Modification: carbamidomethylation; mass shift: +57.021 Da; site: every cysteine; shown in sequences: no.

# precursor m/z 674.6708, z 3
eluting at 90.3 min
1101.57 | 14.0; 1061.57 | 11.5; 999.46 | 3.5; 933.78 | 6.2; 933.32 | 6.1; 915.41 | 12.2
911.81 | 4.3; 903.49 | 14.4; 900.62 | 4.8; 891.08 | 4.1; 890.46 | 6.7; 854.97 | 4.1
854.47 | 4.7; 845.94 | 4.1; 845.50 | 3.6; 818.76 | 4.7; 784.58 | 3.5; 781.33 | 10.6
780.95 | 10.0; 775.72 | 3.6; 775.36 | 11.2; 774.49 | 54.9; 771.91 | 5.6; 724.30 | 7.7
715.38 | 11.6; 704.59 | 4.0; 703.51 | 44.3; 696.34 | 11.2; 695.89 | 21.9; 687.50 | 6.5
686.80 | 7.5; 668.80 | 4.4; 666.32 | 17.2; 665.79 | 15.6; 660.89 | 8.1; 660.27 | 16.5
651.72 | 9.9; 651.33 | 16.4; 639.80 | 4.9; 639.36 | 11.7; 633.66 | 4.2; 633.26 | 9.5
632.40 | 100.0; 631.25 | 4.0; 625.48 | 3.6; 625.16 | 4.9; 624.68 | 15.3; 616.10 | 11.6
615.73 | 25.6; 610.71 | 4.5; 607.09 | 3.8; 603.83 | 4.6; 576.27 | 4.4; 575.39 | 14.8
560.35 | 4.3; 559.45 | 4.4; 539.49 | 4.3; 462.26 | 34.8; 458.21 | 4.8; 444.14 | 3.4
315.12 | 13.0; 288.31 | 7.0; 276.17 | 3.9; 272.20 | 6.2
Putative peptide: EINPHVDQWEAAGIFPAK
Certainty: very high, 99%
Competing matches: n/a
Mods: none
Calculated monoisotopic mass: 2021.0007 Da
Mass error: -5.0 ppm
Intensity explained: 66%
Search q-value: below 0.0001
Protein match: Acyl-CoA dehydrogenase (AB1Y20_011597, A0AB34IK87)
Protein positions: 82-99
Order taken from the database: E1-I2, N3-W9, P16-K18
Labelled peaks: {"y5^2": 288.31, "y3": 315.12, "y4": 462.26, "y5": 575.39, "y5 iso1": 576.27, "b10-H2O^2": 615.73, "b10^2": 624.68, "y6": 632.40, "y6 iso1": 633.26, "b11-H2O^2": 651.33, "b11^2": 660.27, "b12^2": 695.89, "y7": 703.51, "y7 iso1": 704.59, "b13-H2O^2": 715.38, "b13^2": 724.30, "y8": 774.49, "y8 iso1": 775.36, "b14^2": 781.33, "b15^2": 854.47, "y16^2": 890.46, "y9": 903.49, "b8-H2O": 915.41, "b9-H2O": 1101.57}

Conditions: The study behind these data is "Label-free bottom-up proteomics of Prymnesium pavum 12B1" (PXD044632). The sample was taken from Prymnesium parvum. Recorded for this sample: strain: 12B1; material: lyophilized cell pellet; extract: tryptic peptides (urea/SDS lysate). The enzyme used for digestion was trypsin. The instrument in this experiment was Orbitrap Fusion; ions were fragmented by CID. Expect fragment mass errors of up to 0.5 m/z.